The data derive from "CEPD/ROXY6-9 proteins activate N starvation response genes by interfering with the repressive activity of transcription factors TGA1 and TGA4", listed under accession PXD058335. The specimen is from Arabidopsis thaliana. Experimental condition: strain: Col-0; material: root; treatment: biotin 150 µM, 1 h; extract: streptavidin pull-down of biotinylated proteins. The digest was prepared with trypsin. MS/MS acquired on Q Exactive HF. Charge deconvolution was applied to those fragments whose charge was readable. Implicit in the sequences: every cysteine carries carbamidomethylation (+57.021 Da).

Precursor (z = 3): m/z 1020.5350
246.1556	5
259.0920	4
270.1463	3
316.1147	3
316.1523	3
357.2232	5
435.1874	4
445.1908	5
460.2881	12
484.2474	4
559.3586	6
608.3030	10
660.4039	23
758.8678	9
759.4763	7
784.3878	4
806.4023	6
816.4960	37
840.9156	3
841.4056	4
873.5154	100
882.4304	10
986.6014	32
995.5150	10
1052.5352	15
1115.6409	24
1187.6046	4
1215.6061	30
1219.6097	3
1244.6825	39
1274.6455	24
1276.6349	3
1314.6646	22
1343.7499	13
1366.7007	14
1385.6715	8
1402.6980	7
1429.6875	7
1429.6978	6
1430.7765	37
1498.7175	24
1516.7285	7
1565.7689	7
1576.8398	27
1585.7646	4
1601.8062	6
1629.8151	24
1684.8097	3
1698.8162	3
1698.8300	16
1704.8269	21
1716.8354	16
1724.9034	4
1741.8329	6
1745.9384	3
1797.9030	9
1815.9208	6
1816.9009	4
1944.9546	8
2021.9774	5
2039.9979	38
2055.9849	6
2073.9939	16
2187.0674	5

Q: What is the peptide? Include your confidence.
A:
  LSRPSPEDLGYVDSISVEEIGGVTVTIAR | 99%

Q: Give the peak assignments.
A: 873.52 y(9), 1244.68 y(12), 1430.78 y(14), 816.50 y(8), 986.60 y(10), 1215.61 b(11), 1115.64 y(11), 1629.82 b(15), 1498.72 b(14)-H2O, 660.40 y(6), 1314.66 b(12), 1716.84 b(16), 1698.83 b(16)-H2O, 2073.99 b(19), 1052.54 b(10), 1343.75 y(13), 460.29 y(4), 882.43 b(8), 608.30 b(11)(2+), 995.52 b(9), 758.87 b(14)(2+), 1797.90 b(17)-H2O, 1944.95 b(18), 1516.73 b(14), 759.48 y(7), 1815.92 b(17), 1601.81 a(15), 806.40 b(15)-H2O(2+), 559.36 y(5), 1429.70 b(13), 2055.98 b(19)-H2O, 445.19 SVEE internal, 357.22 b(3), 2187.07 b(20), 246.16 y(2), 259.09 EE internal, 1187.60 a(11), 435.19 GYVD internal, 1745.94 y(17), 316.15 DSI internal

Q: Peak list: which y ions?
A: y2, y4, y5, y6, y7, y8, y9, y10, y11, y12, y13, y14 and y17.

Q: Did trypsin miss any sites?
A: None.

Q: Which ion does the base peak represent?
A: The peak at m/z 873.5154 is assigned to y(9), which represents the last 9 residues (GGVTVTIAR), charge 1+.